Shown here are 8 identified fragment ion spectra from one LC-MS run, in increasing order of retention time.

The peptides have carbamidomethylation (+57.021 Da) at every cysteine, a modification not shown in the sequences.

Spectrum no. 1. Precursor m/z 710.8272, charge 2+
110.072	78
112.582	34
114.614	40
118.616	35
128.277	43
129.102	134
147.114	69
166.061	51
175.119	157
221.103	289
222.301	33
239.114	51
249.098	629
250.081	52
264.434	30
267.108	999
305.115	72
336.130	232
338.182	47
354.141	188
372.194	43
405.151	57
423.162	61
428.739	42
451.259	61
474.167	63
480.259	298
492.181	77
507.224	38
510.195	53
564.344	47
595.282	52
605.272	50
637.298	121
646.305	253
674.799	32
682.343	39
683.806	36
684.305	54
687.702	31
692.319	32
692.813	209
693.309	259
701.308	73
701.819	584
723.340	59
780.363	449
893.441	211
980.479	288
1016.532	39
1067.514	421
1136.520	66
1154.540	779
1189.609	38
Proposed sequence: EHSSSLGQDSFAR
Conf.: 0.99
Modifications: none
Theoretical neutral mass: 1419.6379 Da
Mass error: +1.4 ppm
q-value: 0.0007
Fragment matches: b2 (267.108), y11 (1154.540), b2-H2O (249.098), precursor-H2O^2+ (701.819), y7 (780.363), y10 (1067.514), y4 (480.259), y9 (980.479), y12^2+ (646.305), b3-H2O (336.130), y8 (893.441), b3 (354.141), y1 (175.119), y12-H2O^2+ (637.298), imm(H) (110.072), b4-H2O (423.162), y6 (723.340), b5-H2O (510.195), y5 (595.282), a2 (239.114)

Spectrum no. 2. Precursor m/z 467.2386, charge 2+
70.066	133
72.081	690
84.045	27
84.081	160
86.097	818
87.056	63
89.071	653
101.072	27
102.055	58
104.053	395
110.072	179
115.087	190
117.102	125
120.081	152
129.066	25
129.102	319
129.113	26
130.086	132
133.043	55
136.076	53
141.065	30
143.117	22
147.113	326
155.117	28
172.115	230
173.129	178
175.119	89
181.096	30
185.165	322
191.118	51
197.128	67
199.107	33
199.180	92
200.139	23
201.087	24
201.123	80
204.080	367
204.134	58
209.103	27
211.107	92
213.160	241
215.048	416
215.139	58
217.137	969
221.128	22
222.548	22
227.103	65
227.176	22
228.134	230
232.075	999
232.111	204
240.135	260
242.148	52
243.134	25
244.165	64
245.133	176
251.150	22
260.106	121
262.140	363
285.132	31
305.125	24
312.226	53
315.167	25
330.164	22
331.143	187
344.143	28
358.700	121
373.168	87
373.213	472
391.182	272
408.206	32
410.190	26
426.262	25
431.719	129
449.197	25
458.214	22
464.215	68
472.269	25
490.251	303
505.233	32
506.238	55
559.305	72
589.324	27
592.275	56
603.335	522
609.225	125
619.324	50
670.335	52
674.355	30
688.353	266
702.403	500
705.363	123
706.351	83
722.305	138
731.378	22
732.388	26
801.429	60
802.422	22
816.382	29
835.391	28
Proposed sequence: ACVLVEDK
Conf.: 0.99
Modifications: only the fixed ones
Theoretical neutral mass: 932.4637 Da
Mass error: -1.1 ppm
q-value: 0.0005
Fragment matches: b2 (232.075), imm(L/I) (86.097), imm(V) (72.081), y5 (603.335), y6 (702.403), a2 (204.080), y2 (262.140), y1 (147.113), y1-H2O (129.102), y4 (490.251), y3 (391.182), b3 (331.143), imm(K-NH3) (84.081), y1-NH3 (130.086), y7^2+ (431.719), y3-H2O (373.168), imm(E) (102.055), imm(C(cam)) (133.043), VLV internal (312.226), VED internal (344.143), imm(E-H2O) (84.045)

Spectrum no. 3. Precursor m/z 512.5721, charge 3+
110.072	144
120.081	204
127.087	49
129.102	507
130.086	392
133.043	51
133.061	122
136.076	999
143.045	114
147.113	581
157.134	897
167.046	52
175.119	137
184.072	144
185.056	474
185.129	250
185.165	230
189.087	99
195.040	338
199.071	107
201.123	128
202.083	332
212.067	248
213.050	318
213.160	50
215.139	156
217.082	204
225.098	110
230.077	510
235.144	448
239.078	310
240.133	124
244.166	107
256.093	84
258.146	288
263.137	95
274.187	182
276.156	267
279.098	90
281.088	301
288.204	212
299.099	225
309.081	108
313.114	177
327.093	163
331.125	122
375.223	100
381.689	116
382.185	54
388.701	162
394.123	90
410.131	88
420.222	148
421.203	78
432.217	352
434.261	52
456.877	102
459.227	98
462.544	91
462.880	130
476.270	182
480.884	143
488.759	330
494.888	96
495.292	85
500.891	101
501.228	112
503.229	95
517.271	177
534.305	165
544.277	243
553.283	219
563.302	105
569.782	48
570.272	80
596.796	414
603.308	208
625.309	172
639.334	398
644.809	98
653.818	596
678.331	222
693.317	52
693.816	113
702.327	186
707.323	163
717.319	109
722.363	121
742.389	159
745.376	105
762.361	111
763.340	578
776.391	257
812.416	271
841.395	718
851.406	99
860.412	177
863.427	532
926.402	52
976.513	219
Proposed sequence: DNGGSEISHYTVEK
Conf.: 0.99
Modifications: none
Theoretical neutral mass: 1534.6900 Da
Mass error: +2.9 ppm
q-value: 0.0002
Fragment matches: imm(Y) (136.076), y12^2+ (653.818), y1 (147.113), y7 (863.427), b2 (230.077), y1-H2O (129.102), y10^2+ (596.796), y5 (639.334), y1-NH3 (130.086), y7^2+ (432.217), a2 (202.083), y8^2+ (488.759), b2-NH3 (213.050), y2-H2O (258.146), y2 (276.156), y6 (776.391), b2-H2O (212.067), y9-H2O^2+ (544.277), y9^2+ (553.283), y8 (976.513), SE internal (217.082), y13-NH3^2+ (702.327), y4 (476.270), y11^2+ (625.309), b4-NH3 (327.093), y6^2+ (388.701), imm(H) (110.072), IS internal (201.123), GGSE internal (331.125), SH internal (225.098), SE-H2O internal (199.071), y3 (375.223), SE-CO internal (189.087), y12-H2O^2+ (644.809)

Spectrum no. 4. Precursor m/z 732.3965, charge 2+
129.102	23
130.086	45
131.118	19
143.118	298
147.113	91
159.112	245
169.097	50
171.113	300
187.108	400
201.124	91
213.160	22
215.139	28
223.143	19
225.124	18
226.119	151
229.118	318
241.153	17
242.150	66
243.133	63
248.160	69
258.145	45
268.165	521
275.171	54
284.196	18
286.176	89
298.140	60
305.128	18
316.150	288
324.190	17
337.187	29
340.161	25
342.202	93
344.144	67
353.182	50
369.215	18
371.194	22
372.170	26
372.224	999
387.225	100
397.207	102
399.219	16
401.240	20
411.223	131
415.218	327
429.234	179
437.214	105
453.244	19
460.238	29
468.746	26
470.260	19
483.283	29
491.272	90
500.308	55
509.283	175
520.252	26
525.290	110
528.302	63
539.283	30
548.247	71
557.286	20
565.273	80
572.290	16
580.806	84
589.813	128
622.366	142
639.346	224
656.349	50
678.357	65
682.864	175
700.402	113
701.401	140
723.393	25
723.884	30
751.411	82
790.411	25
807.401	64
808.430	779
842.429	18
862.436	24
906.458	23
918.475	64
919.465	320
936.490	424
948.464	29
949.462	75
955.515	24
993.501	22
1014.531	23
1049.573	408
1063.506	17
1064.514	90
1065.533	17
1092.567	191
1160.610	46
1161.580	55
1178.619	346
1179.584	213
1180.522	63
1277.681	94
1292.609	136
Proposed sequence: VSVELQGELHPQK
Conf.: 0.99
Modifications: none
Theoretical neutral mass: 1462.7780 Da
Mass error: +0.3 ppm
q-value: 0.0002
Fragment matches: y3 (372.224), y7 (808.430), b3-H2O (268.165), y8 (936.490), y9 (1049.573), b2 (187.108), y10 (1178.619), b4 (415.218), y8-NH3 (919.465), VE internal (229.118), SVE internal (316.150), a2 (159.112), y11^2+ (639.346), b10 (1092.567), SVEL internal (429.234), y4 (509.283), y12^2+ (682.864), PQ internal (226.119), y5 (622.366), y10^2+ (589.813), y9^2+ (525.290), GELH internal (437.214), b4-H2O (397.207), a4 (387.225), y11 (1277.681), VEL internal (342.202), y1 (147.113), VE-CO internal (201.124), y4-H2O (491.272), b3 (286.176), y10-H2O^2+ (580.806), y6 (751.411), LQ internal (242.150), y8-H2O (918.475), EL internal (243.133), b5 (528.302), SVE-H2O internal (298.140), y10-NH3 (1161.580), a5 (500.308), y2 (275.171), b2-H2O (169.097), ELQ-H2O internal (353.182), y10-H2O (1160.610), y2-NH3 (258.145), y1-NH3 (130.086), precursor-NH3^2+ (723.884), y8-NH3^2+ (460.238), EL-CO internal (215.139), y8^2+ (468.746), precursor-H2O^2+ (723.393), b9 (955.515), y1-H2O (129.102), ELQ internal (371.194), VELQ internal (470.260), EL-H2O internal (225.124), b8 (842.429), VEL-H2O internal (324.190)

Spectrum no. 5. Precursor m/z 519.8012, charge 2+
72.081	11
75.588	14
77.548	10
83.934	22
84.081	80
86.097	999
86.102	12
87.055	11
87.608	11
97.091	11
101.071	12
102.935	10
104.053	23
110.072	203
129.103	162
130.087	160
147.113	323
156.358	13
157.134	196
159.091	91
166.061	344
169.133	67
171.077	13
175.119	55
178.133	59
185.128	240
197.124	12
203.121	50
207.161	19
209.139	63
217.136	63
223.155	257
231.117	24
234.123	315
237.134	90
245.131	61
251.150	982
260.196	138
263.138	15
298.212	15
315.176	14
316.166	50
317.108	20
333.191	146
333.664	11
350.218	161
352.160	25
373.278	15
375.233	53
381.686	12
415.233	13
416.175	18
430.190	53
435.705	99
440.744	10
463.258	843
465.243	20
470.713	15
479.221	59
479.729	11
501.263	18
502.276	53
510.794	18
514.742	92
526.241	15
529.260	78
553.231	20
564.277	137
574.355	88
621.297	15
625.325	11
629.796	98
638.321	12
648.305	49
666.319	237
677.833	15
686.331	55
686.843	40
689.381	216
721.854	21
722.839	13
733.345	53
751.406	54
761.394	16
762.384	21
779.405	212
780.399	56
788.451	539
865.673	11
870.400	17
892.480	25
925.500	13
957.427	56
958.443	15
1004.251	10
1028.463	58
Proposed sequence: LHVDSNLLK
Conf.: 0.99
Modifications: none
Theoretical neutral mass: 1037.5869 Da
Mass error: +0.9 ppm
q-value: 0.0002
Fragment matches: imm(L/I) (86.097), b2 (251.150), y8^2+ (463.258), y7 (788.451), y1 (147.113), a2 (223.155), b6 (666.319), y6 (689.381), b7 (779.405), imm(H) (110.072), y1-H2O (129.103), b3 (350.218), y1-NH3 (130.087), y2 (260.196), HV internal (237.134), y5 (574.355), imm(K-NH3) (84.081), HV-CO internal (209.139), a7 (751.406), DSNL internal (430.190), b6-H2O (648.305), HVD internal (352.160), b8 (892.480), b7-NH3 (762.384), DSN internal (317.108), b4 (465.243), precursor-H2O^2+ (510.794), VDSN internal (416.175), b7-H2O (761.394), y3 (373.278), y8 (925.500), a6 (638.321), imm(N) (87.055), b6^2+ (333.664), imm(V) (72.081)

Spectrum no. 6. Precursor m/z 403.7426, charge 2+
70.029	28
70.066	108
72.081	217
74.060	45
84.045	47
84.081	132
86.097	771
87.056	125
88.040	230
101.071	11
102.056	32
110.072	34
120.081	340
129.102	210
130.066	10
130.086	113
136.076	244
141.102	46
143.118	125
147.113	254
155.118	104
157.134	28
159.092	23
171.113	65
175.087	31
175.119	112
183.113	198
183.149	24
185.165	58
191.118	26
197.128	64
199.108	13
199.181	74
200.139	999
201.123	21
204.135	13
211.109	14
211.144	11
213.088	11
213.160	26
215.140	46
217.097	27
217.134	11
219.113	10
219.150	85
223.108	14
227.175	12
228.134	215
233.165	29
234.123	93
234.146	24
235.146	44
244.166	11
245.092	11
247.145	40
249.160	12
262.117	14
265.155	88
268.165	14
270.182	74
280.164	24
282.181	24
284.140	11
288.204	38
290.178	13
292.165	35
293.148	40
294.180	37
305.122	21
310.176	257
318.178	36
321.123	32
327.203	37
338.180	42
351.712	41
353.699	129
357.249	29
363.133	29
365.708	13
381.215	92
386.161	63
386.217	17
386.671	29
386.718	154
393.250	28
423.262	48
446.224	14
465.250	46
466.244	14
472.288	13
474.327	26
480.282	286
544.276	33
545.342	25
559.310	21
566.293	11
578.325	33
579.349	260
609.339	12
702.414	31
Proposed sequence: NLVGLYK
Conf.: 0.95
Modifications: none
Theoretical neutral mass: 805.4698 Da
Mass error: +1.1 ppm
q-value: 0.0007
Fragment matches: a2 (200.139), imm(L/I) (86.097), y4 (480.282), y5 (579.349), y2 (310.176), y1 (147.113), imm(Y) (136.076), imm(V) (72.081), b2 (228.134), y1-H2O (129.102), imm(K-NH3) (84.081), a1 (87.056), GL-CO internal (143.118), y1-NH3 (130.086), LVG internal (270.182), GL internal (171.113), LV-CO internal (185.165), y3 (423.262), y2-NH3 (293.148), b3 (327.203), y2-H2O (292.165), LV internal (213.160), b2-NH3 (211.109), y5^2+ (290.178)

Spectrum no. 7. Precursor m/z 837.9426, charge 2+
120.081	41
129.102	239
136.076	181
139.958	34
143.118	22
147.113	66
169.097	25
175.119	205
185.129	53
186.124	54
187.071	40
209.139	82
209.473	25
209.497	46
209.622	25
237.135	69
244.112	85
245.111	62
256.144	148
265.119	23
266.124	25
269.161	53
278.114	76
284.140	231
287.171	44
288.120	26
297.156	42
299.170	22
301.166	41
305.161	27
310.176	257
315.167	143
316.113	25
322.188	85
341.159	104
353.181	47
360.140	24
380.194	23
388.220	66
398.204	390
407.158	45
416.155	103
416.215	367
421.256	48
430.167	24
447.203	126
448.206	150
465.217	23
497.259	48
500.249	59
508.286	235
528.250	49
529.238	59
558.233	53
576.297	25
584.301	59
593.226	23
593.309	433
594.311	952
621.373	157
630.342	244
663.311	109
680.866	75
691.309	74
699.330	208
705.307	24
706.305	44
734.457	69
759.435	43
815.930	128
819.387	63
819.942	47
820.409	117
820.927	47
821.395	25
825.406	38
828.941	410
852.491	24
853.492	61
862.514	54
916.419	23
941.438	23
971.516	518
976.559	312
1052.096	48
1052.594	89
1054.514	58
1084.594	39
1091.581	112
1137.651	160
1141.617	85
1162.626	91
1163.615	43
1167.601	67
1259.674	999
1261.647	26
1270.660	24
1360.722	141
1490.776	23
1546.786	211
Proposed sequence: KGETPADNQIISVFR
Conf.: 0.99
Modifications: none
Theoretical neutral mass: 1673.8737 Da
Mass error: -1.8 ppm
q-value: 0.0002
Fragment matches: y11 (1259.674), precursor-H2O^2+ (828.941), b4-H2O (398.204), b4 (416.215), y8 (976.559), y11^2+ (630.342), y4 (508.286), y14 (1546.786), b7 (699.330), y1 (175.119), y5 (621.373), b3 (315.167), y12 (1360.722), y9 (1091.581), y10 (1162.626), y2 (322.188), y12^2+ (680.866), y6 (734.457), b11 (1167.601), a4 (388.220), b6 (584.301), b10 (1054.514), b2 (186.124), y7 (862.514), y3 (421.256), a3 (287.171), b3-H2O (297.156), imm(F) (120.081), GE internal (187.071), y2-NH3 (305.161), GET internal (288.120), b2-NH3 (169.097), b9 (941.438)

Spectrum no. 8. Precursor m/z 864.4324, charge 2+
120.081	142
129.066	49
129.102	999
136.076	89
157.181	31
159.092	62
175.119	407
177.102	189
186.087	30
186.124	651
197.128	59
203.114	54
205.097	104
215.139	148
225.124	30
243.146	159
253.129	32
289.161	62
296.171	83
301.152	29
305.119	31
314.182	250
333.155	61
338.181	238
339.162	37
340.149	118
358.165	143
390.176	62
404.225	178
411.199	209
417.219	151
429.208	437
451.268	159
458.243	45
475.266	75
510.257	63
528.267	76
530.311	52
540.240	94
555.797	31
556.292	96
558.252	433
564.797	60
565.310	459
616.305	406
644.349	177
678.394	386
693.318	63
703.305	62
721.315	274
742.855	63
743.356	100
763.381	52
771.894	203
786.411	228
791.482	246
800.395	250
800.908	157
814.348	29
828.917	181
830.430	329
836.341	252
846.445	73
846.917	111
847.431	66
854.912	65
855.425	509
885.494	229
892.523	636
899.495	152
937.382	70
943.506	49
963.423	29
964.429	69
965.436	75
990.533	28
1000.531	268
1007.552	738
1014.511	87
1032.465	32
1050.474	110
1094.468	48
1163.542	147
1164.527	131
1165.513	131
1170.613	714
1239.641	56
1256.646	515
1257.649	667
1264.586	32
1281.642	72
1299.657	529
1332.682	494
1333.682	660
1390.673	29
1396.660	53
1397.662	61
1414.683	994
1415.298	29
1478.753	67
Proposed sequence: AGGKDEYDTLLNLYR
Conf.: 0.99
Modifications: none
Theoretical neutral mass: 1726.8526 Da
Mass error: -1.4 ppm
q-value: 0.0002
Fragment matches: y11 (1414.683), y8 (1007.552), y9 (1170.613), GK internal (186.124), y7 (892.523), y10 (1299.657), precursor-H2O^2+ (855.425), y4 (565.310), b5 (429.208), b6 (558.252), y1 (175.119), y5 (678.394), b7 (721.315), b8 (836.341), b4 (314.182), y13^2+ (800.395), y6 (791.482), y2 (338.181), b5-H2O (411.199), y12^2+ (771.894), y14^2+ (828.917), y3 (451.268), GGK internal (243.146), TL internal (215.139), b10 (1050.474), b6-H2O (540.240), imm(Y) (136.076), b4-H2O (296.171), y10-H2O (1281.642), b9 (937.382), a7 (693.318), b7-H2O (703.305), y11-NH3 (1397.662), TL-H2O internal (197.128), y11-H2O (1396.660), y12-NH3^2+ (763.381), b2 (129.066), b10-H2O (1032.465), b3 (186.087), GKD internal (301.152), b13 (1390.673), y8-NH3 (990.533)

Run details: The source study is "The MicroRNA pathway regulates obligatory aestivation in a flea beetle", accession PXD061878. Sample origin: Psylliodes chrysocephalus. The study asks whether the microRNA pathway regulates obligatory summer dormancy (aestivation) in the cabbage stem flea beetle. Female adults fed dsRNA against Dicer-1 and Drosha, or control dsRNA against GFP, were sampled before aestivation (5 days) and during aestivation (15 days), with controls also at 30 days. Whole-body proteomes were compared by label-free quantification. Sample details: material: whole body, adult females (pool of 4). The proteins underwent trypsin digestion. The measurements used Q Exactive as the mass spectrometer and HCD for fragmentation.